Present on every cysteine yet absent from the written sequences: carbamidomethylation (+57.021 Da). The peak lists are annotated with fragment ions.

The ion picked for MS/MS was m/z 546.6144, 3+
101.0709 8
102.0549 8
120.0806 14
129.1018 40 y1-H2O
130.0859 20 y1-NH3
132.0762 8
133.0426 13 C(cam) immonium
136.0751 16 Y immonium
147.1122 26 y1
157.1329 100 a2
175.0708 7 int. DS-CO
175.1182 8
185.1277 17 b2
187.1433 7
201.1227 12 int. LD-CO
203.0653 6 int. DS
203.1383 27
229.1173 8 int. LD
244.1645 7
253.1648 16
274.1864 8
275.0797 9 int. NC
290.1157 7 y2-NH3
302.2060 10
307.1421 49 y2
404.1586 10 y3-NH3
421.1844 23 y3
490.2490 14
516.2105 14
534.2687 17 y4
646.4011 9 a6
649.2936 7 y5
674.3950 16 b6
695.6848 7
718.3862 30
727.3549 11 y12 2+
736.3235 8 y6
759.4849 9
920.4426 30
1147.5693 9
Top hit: AILRYGLDSDLNCK
ID confidence: confident
Next best: -
Modified residues: only the fixed ones | Formula: C70H116N20O23S | Calculated monoisotopic mass: 1636.8243 Da | Mass error: -1.8 ppm | Share of listed intensity explained: 65% | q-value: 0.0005 | Measured neutral mass: 1636.821 Da | Order not shown by the fragments: A1-I2, L3-G6, L7-D8

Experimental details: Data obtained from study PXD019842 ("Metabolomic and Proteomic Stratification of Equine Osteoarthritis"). The sample originates from Equus caballus. Sample conditions: material: synovial fluid; extract: ProteoMiner depleted. Protease: trypsin. Instrument | Q Exactive.